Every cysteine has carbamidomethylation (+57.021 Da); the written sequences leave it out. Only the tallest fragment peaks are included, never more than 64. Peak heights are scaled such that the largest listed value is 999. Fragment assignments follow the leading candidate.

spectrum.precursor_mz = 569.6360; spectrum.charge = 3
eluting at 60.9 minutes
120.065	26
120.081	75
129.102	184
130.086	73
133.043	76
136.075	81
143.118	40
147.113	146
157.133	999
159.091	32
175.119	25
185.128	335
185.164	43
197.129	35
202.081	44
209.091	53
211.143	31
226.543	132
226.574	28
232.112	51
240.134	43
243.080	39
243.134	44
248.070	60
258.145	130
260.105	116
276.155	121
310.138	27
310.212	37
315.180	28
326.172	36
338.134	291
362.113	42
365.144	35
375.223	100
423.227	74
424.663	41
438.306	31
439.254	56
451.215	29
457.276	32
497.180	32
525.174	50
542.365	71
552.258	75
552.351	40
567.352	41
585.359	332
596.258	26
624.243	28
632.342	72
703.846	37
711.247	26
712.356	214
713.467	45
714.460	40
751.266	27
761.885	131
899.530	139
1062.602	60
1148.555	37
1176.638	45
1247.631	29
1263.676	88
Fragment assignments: y1-H2O at 129.10 | y1-NH3 at 130.09 | imm. C(cam) at 133.04 | imm. Y at 136.08 | y1 at 147.11 | a2 at 157.13 | imm. W at 159.09 | b2 at 185.13 | int(SN) at 202.08 | int(PI) at 211.14 | int(VC-CO) at 232.11 | int(CS) at 248.07 | y2-H2O at 258.15 | int(VC) at 260.11 | y2 at 276.16 | int(PIV) at 310.21 | int(WK) at 315.18 | int(CSN) at 362.11 | int(SNY) at 365.14 | y3 at 375.22 | int(KPIV) at 438.31 | int(PIVE) at 439.25 | int(CSNY) at 525.17 | y5-H2O at 567.35 | y5 at 585.36 | y10^2 at 632.34 | y11-NH3^2 at 703.85 | y11^2 at 712.36 | y6 at 713.47 | y12^2 at 761.89 | y7 at 899.53 | y8 at 1062.60 | y9 at 1176.64 | y10 at 1263.68
First choice: AIVCSNYWKPIVEK (confident)
Mods: only the fixed ones
Theoretical neutral mass: 1705.8862 Da
Error: +0.0 ppm
Cleavages seen: 11 of 13
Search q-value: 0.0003
From protein: ABC transporter substrate-binding protein (CBS1_04840, A0ABX5QRL8)
Protein positions: 161-174
Organism: Fervidobacterium changbaicum

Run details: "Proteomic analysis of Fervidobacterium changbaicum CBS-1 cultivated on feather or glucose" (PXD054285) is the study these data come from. Source species: Fervidobacterium changbaicum. Sample details: strain: CBS-1; genome: CP026721. Digestion: trypsin. The experiment used Orbitrap Exploris 480 as its mass spectrometer.